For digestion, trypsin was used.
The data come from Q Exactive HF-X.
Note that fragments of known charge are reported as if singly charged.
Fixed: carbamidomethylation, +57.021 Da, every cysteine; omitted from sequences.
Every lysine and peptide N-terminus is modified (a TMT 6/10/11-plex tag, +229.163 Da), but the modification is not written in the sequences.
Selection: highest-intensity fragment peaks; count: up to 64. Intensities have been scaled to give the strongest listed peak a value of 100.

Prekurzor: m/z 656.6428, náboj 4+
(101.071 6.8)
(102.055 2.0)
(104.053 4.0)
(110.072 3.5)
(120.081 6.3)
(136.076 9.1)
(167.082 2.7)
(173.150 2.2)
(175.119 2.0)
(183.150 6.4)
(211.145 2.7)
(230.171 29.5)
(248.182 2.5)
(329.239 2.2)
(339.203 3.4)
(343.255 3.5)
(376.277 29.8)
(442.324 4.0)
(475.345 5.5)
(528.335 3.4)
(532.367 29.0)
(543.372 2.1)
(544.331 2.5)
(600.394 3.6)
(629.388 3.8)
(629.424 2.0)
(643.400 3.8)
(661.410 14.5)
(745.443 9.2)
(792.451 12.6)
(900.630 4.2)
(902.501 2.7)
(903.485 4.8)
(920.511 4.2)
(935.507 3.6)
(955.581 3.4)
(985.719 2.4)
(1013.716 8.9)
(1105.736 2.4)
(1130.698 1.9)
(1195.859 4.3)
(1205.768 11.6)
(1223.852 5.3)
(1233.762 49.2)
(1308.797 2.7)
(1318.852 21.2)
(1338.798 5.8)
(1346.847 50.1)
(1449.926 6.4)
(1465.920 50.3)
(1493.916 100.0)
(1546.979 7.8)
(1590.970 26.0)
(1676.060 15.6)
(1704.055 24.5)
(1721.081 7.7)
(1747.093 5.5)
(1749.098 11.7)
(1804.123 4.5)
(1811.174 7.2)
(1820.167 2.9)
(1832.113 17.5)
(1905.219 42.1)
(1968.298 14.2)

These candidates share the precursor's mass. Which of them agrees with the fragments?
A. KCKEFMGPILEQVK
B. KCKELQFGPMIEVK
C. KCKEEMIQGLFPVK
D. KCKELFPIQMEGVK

D, sequence KCKELFPIQMEGVK.

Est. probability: 0.99
Fragment matches: Imm-Q (101.071), Imm-E (102.055), Imm-M (104.053), Imm-F (120.081), int PI-CO (183.150), int PI (211.145), tag ion (230.171), int PIQ (339.203), y1 (376.277), y2 (475.345), y3 (532.367), int KEL (600.394), y4-H2O (643.400), y4 (661.410), y5 (792.451), y6-H2O (902.501), y6-NH3 (903.485), y6 (920.511), a4 (1205.768), b4 (1233.762), a5 (1318.852), b5 (1346.847), a6 (1465.920), b6 (1493.916), b7 (1590.970), a8 (1676.060), b8 (1704.055), a9 (1804.123), b9 (1832.113)